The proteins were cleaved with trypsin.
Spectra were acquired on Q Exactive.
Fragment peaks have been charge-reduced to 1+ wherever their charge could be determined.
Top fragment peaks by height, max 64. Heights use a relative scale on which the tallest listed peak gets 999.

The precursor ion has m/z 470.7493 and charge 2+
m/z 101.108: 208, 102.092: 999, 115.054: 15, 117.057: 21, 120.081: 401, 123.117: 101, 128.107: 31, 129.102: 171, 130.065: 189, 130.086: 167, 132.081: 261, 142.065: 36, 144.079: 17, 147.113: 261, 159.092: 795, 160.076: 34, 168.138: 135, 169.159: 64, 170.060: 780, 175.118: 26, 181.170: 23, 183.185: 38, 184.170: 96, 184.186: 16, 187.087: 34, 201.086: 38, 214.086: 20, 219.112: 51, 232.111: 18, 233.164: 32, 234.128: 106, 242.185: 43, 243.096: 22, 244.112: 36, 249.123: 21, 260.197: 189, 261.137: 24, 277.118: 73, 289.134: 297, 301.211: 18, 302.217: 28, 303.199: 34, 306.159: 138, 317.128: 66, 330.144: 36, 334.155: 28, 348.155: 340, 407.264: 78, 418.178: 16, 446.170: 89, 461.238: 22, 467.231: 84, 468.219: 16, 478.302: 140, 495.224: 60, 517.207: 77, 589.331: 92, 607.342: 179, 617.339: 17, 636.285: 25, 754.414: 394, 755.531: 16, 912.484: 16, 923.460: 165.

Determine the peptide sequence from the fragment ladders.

Precursor m/z 470.7493 at 2+ works out to 939.484 Da neutral mass.

y-ion series, C-terminus onward, starting at 19.018 (water plus a proton):
y1 147.113: +128.095 = K
y2 260.197: +113.084 = L/I
y3 407.264: +147.067 = F
y4 478.302: +71.038 = A
y5 607.342: +129.040 = E
y6 754.414: +147.072 = F
Remainder from the last y ion to MH+: 186.08 = W

Peptide match WFEAFLK; calc. mass 939.485 Da. Caveat: nothing in these steps tells L from I.

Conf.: 99%
Peaks accounted for: 159.092 [immonium W], 120.081 [immonium F], 754.414 [y6], 348.155 [FEA internal], 147.113 [y1], 101.108 [immonium K], 260.197 [y2], 607.342 [y5], 129.102 [y1-H2O], 130.086 [y1-NH3], 478.302 [y4], 306.159 [a2], 589.331 [y5-H2O], 407.264 [y3], 495.224 [FEAF internal], 242.185 [y2-H2O], 330.144 [FEA-H2O internal], 334.155 [b2], 461.238 [EAFL internal]